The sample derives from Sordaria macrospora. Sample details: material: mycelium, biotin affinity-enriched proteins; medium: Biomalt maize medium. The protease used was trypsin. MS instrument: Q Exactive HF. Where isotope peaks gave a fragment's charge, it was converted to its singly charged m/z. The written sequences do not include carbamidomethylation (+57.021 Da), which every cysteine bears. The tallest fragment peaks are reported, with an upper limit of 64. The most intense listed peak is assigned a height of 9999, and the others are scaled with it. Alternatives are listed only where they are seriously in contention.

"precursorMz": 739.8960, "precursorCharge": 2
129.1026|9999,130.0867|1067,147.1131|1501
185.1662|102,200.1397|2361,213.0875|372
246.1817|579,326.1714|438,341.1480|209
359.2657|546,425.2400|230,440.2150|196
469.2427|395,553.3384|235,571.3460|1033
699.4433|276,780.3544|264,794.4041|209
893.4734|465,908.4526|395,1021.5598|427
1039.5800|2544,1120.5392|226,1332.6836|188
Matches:
#1 (-17.03)-QEAKPNEKPDLVK: 0.99
PTMs: cyclisation to pyroglutamate on the N-terminus
Molecular formula: C65H107N17O22
Mass error: -0.1 ppm
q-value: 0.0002
Taxon: Sordaria macrospora
Neutral mass: 1477.777 Da
Peak annotations:
129.1026|9999 y1-18,130.0867|1067 y1-17,147.1131|1501 y1
185.1662|102 unknown,200.1397|2361 int AK,213.0875|372 a2
246.1817|579 y2,326.1714|438 int PDL,341.1480|209 int PNE
359.2657|546 y3,425.2400|230 int PDLV,440.2150|196 b4
469.2427|395 int KPNE,553.3384|235 y5-18,571.3460|1033 y5
699.4433|276 y6,780.3544|264 b7,794.4041|209 unknown
893.4734|465 unknown,908.4526|395 b8,1021.5598|427 unknown
1039.5800|2544 y9,1120.5392|226 b10,1332.6836|188 b12